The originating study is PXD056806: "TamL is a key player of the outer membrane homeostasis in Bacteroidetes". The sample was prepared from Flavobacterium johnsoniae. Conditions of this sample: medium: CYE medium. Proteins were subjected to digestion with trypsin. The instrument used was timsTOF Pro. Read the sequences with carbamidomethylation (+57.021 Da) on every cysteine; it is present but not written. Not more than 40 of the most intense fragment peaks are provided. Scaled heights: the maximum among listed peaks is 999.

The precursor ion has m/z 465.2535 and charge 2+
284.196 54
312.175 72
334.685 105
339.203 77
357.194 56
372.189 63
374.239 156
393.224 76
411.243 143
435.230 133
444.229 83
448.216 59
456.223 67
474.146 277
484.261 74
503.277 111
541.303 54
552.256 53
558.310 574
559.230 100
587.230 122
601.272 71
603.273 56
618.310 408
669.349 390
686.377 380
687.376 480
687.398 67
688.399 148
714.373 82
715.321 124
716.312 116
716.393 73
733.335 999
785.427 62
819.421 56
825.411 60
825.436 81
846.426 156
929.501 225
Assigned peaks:
312.175 y2
372.189 b4
393.224 y6²⁺
411.243 y3
558.310 y4
618.310 b6
669.349 y5-NH3
686.377 y5
785.427 y6
825.436 y7-NH3
Peptide: SGVQFVHR (confidence 99%)
PTMs: none
Monoisotopic mass: 928.4879 Da
Error: +4.9 ppm
Explained intensity: 34%
From protein: Heme A synthase (ctaA, A5FA69)
Residues: 254-261